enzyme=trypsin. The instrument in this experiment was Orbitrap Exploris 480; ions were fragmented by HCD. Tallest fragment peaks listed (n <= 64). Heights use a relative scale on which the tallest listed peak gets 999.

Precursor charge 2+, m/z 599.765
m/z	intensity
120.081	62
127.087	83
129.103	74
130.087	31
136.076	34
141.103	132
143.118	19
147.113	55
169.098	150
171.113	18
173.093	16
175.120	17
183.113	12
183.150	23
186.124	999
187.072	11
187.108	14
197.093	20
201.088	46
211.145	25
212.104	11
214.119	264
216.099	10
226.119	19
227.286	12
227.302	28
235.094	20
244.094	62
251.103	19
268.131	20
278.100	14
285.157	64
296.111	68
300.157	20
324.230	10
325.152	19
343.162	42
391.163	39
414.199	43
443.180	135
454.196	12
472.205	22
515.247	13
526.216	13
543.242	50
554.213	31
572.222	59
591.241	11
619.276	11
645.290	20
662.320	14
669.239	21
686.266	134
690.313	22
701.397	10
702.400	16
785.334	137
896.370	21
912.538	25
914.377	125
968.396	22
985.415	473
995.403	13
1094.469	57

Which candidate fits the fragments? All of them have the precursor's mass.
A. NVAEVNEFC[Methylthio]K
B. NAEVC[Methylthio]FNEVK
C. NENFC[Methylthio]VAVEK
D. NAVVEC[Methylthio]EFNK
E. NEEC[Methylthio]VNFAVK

Which one? A, NVAEVNEFC[Methylthio]K.

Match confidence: 0.99
Peak identities: 120.081 = Imm-F; 129.103 = y1-H2O; 130.087 = y1-NH3; 143.118 = int(VA-CO); 147.113 = y1; 171.113 = int(VA); 173.093 = int(AE-CO); 186.124 = a2; 197.093 = b2-NH3; 201.088 = int(AE); 214.119 = b2; 216.099 = int(NE-CO); 244.094 = int(NE); 268.131 = b3-NH3; 278.100 = y2-H2O; 285.157 = b3; 296.111 = y2; 300.157 = int(VAE); 325.152 = int(EVN-H2O); 343.162 = int(EVN); 391.163 = int(NEF); 414.199 = b4; 443.180 = y3; 472.205 = int(EVNE); 554.213 = y4-H2O; 572.222 = y4; 669.239 = y5-NH3; 686.266 = y5; 785.334 = y6; 896.370 = y7-H2O; 914.377 = y7; 968.396 = y8-NH3; 985.415 = y8